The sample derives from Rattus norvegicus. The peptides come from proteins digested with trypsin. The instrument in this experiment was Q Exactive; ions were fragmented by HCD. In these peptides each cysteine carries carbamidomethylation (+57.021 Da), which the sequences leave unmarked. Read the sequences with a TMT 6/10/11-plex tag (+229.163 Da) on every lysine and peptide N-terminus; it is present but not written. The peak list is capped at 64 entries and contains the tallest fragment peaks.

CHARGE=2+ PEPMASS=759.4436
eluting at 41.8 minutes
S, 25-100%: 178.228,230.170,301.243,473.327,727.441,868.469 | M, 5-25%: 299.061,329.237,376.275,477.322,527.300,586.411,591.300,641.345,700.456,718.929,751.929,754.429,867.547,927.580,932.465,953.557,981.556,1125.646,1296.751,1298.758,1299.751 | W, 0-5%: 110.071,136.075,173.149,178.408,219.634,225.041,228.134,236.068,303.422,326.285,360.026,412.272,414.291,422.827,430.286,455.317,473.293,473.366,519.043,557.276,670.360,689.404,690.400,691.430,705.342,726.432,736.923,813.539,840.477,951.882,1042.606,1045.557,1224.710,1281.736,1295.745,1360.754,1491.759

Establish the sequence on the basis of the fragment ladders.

Precursor neutral mass is 1516.873 Da (m/z 759.4436, charge state 2+).

Here is the y series, read from the C-terminus and starting from water plus a proton (19.018):
y1 376.275: +357.257 = K(+229.16)
y2 473.327: +97.052 = P
y3 586.411: +113.084 = L/I
y4 700.456: +114.045 = N
y5 813.539: +113.083 = L/I
y6 927.580: +114.041 = N
y7 1042.606: +115.026 = D
Delta mass, final y ion to intact peptide (MH+): 475.27 = a gap (could be M(+15.99) + V, after taking off the terminal +229.16, in either order)

In the b series, reading runs from the N-terminus and begins at a proton (1.007):
b1 329.237: +328.230 = V with the terminal +229.16
b3 591.300: +262.063 = a gap (could be D + M(+15.99), or M + M, in either order)
b4 705.342: +114.042 = N
b6 932.465: +227.123 = a gap (could be A + R, or L/I + N, or Q + V, in either order)
b7 1045.557: +113.092 = L/I
From the final b ion to the whole peptide (MH+ minus water): 454.31 = a gap (could be K(+229.16) + P, in either order)

Between the cleavages of b 329.237 and y 1042.606, by the precursor mass: 147.04 = M(+15.99)

The peptide VM(ox)DNLNLPK is the match, with a theoretical mass of 1516.869 Da. Telling L from I takes more than these masses.

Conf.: 99%
Fragment assignments: {"376.275": "y1", "473.327": "y2", "586.411": "y3", "700.456": "y4", "813.539": "y5", "927.580": "y6", "1042.606": "y7", "329.237": "b1", "591.300": "b3", "705.342": "b4", "932.465": "b6", "1045.557": "b7", "455.317": "y2-H2O", "1125.646": "y8-CH4SO", "412.272": "b2-CH4SO", "527.300": "b3-CH4SO", "641.345": "b4-CH4SO", "754.429": "b5-CH4SO", "868.469": "b6-CH4SO", "981.556": "b7-CH4SO", "301.243": "a1", "727.441": "precursor-CH4SO 2+", "230.170": "tag ion"}